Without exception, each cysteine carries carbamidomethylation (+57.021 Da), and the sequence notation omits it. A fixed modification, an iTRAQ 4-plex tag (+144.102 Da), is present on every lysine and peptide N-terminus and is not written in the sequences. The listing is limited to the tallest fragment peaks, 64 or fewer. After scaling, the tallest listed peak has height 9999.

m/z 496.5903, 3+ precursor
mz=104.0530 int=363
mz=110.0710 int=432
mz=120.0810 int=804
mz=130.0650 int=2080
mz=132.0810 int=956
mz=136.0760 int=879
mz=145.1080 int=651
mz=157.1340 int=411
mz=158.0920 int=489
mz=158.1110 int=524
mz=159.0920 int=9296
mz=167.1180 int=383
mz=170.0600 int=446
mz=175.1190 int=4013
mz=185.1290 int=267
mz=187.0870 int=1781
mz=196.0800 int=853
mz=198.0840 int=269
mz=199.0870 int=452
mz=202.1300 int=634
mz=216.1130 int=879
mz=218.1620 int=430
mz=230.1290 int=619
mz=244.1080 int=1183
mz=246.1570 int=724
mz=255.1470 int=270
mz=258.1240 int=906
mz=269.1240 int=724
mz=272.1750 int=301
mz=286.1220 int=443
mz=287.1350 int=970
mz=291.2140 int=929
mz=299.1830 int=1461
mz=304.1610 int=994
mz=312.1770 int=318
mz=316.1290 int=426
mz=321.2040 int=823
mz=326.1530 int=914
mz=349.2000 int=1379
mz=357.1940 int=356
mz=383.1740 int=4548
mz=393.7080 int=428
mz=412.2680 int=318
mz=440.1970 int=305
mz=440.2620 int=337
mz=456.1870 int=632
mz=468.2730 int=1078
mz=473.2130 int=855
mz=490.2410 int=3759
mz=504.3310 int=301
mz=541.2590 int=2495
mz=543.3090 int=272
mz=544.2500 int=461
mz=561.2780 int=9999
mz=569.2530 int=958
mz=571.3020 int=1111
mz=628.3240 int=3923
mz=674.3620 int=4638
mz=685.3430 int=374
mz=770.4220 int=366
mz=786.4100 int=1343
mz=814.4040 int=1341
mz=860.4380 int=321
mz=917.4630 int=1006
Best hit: TPPMGWLAWER (99%)
Mass error: -1.5 ppm
Bond coverage: 9 of 10
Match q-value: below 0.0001
From protein: Alpha-N-acetylgalactosaminidase (Naga, Q9QWR8)
Labelled peaks: 561.2780 -> y4 | 159.0920 -> immonium W | 674.3620 -> y5 | 383.1740 -> internal PPMG | 175.1190 -> y1 | 628.3240 -> b5 | 490.2410 -> y3 | 786.4100 -> a6 | 814.4040 -> b6 | 244.1080 -> internal GW | 571.3020 -> b4 | 917.4630 -> y7 | 304.1610 -> y2 | 287.1350 -> y2-NH3 | 569.2530 -> internal PPMGW | 326.1530 -> internal PPM | 258.1240 -> internal AW | 216.1130 -> internal GW-CO | 473.2130 -> y3-NH3 | 246.1570 -> b1 | 145.1080 -> cleaved tag | 230.1290 -> internal AW-CO | 158.0920 -> y1-NH3 | 544.2500 -> y4-NH3 | 286.1220 -> internal PMG | 218.1620 -> a1 | 316.1290 -> internal WE | 157.1340 -> internal LA-CO | 104.0530 -> immonium M | 357.1940 -> internal GWL | 440.2620 -> b3 | 860.4380 -> y6 | 412.2680 -> a3 | 543.3090 -> a4 | 185.1290 -> internal LA

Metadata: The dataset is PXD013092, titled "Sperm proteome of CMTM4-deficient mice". This sample is of Mus musculus origin. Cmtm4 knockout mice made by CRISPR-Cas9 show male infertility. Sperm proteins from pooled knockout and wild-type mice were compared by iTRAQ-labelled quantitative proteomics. Sample details: material: sperm; itraq mix: Cmtm4 knockout and wild type. Digestion protease: trypsin. Acquisition instrument: Q Exactive.